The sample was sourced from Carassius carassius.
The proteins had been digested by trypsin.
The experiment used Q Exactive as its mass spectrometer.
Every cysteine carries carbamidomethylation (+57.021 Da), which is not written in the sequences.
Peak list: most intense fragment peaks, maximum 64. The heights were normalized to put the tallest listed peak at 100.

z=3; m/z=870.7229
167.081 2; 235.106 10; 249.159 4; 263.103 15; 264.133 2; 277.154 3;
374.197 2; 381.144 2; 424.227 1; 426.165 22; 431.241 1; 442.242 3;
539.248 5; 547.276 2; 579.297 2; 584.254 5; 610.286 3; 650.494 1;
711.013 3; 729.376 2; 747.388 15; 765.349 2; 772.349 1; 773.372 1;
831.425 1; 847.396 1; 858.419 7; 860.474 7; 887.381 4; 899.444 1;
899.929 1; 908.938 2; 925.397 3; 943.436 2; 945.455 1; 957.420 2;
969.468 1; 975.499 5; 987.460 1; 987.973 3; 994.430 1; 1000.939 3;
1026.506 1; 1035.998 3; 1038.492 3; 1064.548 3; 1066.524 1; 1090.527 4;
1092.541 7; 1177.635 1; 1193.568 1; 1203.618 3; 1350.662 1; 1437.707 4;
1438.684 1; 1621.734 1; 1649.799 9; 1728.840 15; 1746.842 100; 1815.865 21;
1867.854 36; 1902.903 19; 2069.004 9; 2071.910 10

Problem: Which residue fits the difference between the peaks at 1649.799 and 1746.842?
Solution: The spacing comes out at 97.043. That corresponds to proline (P), residue mass 97.053.

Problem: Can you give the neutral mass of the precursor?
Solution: 2609.147 Da, calculated as (m/z − 1.00728) × 3.

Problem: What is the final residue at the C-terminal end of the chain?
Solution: Residue: lysine (K).

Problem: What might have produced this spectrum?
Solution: DFYLASS(ph)PPDSFLDDLPAHHSAK 0.95

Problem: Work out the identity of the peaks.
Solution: 1746.842 y16; 426.165 b3; 1815.865 y17-98; 1902.903 y18-98; 747.388 y7; 1728.840 y16-18; 263.103 b2; 235.106 a2; 2071.910 y19; 1649.799 y15; 860.474 y8; 539.248 b4; 975.499 y9; 1090.527 y10; 249.159 YL-28 internal; 1437.707 y13; 442.242 y4; 1203.618 y11; 277.154 YL internal; 610.286 b5; 1000.939 y18(2+); 374.197 y7(2+); 579.297 y5; 957.420 y17(2+); 729.376 y7-18; 1350.662 y12; 987.460 y19-98(2+); 424.227 y4-18

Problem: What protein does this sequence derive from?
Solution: 5'-AMP-activated protein kinase catalytic subunit alpha-1 (prkaa1, A0A6P6K635, Carassius auratus), residues 340 to 362; number of other genes with the same peptide: 1.

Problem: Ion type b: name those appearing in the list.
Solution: b2, b3, b4 and b5.

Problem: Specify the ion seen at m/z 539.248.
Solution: Ion: b4. m/z: 539.248. Corresponds to the first 4 residues (DFYL), charge 1+.

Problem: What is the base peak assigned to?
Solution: m/z 1746.842 = y16; the last 16 residues (PPDSFLDDLPAHHSAK), charge 1+.